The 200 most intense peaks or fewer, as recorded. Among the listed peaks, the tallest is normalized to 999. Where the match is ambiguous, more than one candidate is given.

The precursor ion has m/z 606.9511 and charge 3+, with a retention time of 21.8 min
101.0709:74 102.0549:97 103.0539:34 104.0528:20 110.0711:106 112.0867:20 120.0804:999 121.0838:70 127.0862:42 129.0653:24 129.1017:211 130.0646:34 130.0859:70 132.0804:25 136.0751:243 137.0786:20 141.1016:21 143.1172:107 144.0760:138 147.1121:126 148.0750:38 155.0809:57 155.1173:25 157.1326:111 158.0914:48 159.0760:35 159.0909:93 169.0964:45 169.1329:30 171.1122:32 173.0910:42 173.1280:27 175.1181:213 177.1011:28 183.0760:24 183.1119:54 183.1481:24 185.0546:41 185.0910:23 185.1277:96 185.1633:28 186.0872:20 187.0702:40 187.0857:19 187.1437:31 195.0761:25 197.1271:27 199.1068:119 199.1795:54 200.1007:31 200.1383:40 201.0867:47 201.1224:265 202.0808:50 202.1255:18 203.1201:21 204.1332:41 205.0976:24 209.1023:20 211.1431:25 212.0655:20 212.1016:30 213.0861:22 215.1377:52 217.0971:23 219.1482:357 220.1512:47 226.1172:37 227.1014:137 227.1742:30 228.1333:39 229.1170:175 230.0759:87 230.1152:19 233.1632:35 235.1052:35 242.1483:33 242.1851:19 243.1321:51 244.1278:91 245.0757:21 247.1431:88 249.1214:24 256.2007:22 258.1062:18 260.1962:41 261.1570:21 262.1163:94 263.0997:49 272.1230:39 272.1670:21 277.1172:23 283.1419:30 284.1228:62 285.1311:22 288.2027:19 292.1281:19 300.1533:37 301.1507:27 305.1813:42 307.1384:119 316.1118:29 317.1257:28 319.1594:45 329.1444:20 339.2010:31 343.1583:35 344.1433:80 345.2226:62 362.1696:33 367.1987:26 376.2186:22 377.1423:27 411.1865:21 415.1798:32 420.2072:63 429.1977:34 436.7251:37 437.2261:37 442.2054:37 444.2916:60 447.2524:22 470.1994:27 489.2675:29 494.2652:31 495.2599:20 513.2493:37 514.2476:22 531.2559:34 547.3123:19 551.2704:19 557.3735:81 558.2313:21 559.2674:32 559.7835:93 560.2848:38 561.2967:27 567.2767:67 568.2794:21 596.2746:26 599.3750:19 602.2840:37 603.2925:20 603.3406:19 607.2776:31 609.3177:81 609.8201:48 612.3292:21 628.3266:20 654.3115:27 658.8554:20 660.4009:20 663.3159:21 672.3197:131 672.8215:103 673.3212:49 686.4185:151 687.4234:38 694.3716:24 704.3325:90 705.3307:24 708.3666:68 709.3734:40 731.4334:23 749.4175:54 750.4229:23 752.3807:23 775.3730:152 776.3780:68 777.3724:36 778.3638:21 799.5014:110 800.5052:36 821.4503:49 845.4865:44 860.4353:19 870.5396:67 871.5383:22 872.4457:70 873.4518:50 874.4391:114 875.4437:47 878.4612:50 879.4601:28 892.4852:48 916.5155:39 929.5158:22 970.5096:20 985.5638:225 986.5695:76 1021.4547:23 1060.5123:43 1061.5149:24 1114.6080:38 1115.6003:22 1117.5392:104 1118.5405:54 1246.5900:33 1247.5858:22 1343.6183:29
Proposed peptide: VFDNPEGWVAHFTGDK (99%)
Mods: none | Formula: C84H115N21O25 | Backbone bonds with an ion: 13 of 15 | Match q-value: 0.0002 | Residues the ladder does not order: V1-F2, G14-D15
Explained peaks:
m/z 102.0549: Imm-E
m/z 110.0711: Imm-H
m/z 120.0804: Imm-F
m/z 121.0838: Imm-F M+1
m/z 129.1017: y1-H2O+
m/z 130.0859: y1-NH3+
m/z 147.1121: y1+
m/z 159.0909: Imm-W
m/z 219.1482: a2+
m/z 220.1512: a2+ M+1
m/z 244.1278: y2-H2O+
m/z 247.1431: b2+
m/z 284.1228: int. PEG
m/z 301.1507: y3-H2O+
m/z 319.1594: y3+
m/z 362.1696: b3+
m/z 377.1423: int. FDN
m/z 420.2072: y4+
m/z 470.1994: int. PEGW
m/z 559.2674: y10++
m/z 567.2767: y5+
m/z 568.2794: y5+ M+1
m/z 663.3159: y12-H2O++
m/z 672.3197: y12++
m/z 672.8215: y12++ M+1
m/z 673.3212: y12++ M+2
m/z 704.3325: y6+
m/z 705.3307: y6+ M+1
m/z 775.3730: y7+
m/z 776.3780: y7+ M+1
m/z 874.4391: y8+
m/z 875.4437: y8+ M+1
m/z 1060.5123: y9+
m/z 1061.5149: y9+ M+1
m/z 1117.5392: y10+
m/z 1118.5405: y10+ M+1
m/z 1246.5900: y11+
m/z 1247.5858: y11+ M+1

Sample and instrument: The enzyme used for digestion was trypsin. Recorded with HCD fragmentation (instrument: Q Exactive HF).